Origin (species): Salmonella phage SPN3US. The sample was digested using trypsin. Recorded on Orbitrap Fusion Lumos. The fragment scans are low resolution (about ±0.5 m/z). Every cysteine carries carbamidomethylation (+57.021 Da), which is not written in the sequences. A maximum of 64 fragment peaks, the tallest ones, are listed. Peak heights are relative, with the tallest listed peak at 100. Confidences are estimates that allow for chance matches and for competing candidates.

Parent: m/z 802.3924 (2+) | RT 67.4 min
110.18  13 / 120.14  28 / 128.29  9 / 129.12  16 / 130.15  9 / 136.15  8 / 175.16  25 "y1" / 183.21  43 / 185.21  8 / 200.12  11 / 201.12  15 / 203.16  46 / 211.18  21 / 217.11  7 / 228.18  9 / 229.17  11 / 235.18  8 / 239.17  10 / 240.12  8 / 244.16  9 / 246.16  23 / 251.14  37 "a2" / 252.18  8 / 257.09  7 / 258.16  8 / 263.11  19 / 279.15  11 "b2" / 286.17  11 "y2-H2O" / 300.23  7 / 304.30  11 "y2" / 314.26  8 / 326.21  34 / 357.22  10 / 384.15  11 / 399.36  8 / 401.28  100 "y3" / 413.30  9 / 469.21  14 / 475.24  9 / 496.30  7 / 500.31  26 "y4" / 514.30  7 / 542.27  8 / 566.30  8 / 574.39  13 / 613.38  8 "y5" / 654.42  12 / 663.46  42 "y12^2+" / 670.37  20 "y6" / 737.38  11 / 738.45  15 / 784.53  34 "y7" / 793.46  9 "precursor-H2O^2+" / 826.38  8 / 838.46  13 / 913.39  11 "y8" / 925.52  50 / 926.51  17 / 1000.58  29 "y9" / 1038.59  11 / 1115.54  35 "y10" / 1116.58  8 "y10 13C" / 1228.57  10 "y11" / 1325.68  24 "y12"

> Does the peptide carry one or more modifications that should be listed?
No, there is none to report.

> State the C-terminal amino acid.
Arginine, i.e. R.

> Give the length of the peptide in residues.
Length: 14 residues.

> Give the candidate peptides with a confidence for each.
FMPLDSENGLVPER (confidence 99%)

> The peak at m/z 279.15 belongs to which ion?
m/z 279.15, ion b2, the first 2 residues (FM), charge 1+.

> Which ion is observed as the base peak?
Peak m/z 401.28 -> y3: the last 3 residues (PER), charge 1+.

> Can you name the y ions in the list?
y1, y2, y3, y4, y5, y6, y7, y8, y9, y10, y11 and y12.